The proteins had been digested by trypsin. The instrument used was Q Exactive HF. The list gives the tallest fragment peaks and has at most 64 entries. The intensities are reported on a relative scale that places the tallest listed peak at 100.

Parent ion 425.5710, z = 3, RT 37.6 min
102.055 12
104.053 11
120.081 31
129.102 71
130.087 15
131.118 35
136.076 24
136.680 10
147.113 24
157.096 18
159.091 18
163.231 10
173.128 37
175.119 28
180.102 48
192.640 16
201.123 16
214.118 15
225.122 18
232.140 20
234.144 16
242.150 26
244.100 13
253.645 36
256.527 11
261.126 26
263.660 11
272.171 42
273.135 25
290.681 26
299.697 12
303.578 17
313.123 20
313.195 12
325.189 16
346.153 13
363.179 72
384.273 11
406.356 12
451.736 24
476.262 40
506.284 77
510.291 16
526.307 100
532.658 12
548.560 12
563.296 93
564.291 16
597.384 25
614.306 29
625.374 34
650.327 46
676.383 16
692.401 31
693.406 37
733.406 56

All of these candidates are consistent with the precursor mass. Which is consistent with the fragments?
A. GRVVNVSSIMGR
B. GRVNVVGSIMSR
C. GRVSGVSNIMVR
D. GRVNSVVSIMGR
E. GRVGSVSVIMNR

Choice A (GRVVNVSSIMGR). Totals of matched b and y ions: 10 for A, 8 for B, 2 for C, 6 for D and 2 for E.

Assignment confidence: 99%
Interpreted peaks: 175.119 y1; 232.140 y2; 363.179 y3; 476.262 y4; 563.296 y5; 650.327 y6; 313.195 b3; 526.307 b5; 263.660 b5 2+; 625.374 b6; 346.153 y3-NH3; 597.384 a6; 104.053 imm M